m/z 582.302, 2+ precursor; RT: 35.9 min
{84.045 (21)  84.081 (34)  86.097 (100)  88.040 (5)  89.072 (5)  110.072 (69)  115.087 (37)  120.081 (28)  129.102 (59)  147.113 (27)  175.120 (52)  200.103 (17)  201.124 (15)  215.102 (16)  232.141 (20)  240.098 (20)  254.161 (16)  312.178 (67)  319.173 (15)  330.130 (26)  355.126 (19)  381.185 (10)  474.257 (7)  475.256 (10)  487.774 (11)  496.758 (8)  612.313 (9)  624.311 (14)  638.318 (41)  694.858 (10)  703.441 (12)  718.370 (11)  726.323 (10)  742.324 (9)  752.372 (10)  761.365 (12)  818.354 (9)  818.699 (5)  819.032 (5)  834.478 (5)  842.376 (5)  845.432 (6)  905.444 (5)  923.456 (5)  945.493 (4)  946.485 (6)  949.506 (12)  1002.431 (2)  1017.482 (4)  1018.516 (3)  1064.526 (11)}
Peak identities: 84.045 -> Imm-E-H2O; 84.081 -> Imm-K-NH3; 86.097 -> Imm-L/I; 88.040 -> Imm-D; 129.102 -> y1-H2O; 147.113 -> y1; 215.102 -> b2; 330.130 -> b3; 475.256 -> y8^2; 703.441 -> y6; 834.478 -> y7; 949.506 -> y8; 1017.482 -> b9; 1064.526 -> y9
Likeliest peptide: VDDMLSKVEK
Confidence in the match: 99%
Next best: none
Modifications: none
Formula: C49H86N12O18S
Monoisotopic mass: 1162.5904 Da
From protein: Polycomb protein Suz12 (Suz12, Q80U70)
Location: 136-145
Stretches of unproven order: L5-E9

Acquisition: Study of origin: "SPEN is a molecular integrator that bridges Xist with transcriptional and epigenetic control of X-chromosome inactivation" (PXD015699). Derived from Mus musculus. The sample: material: nuclear extract; extract: GFP-trap immunoprecipitate. Peptides were generated by digestion with trypsin. Fragmentation was carried out by HCD, with Q Exactive HF-X as the instrument.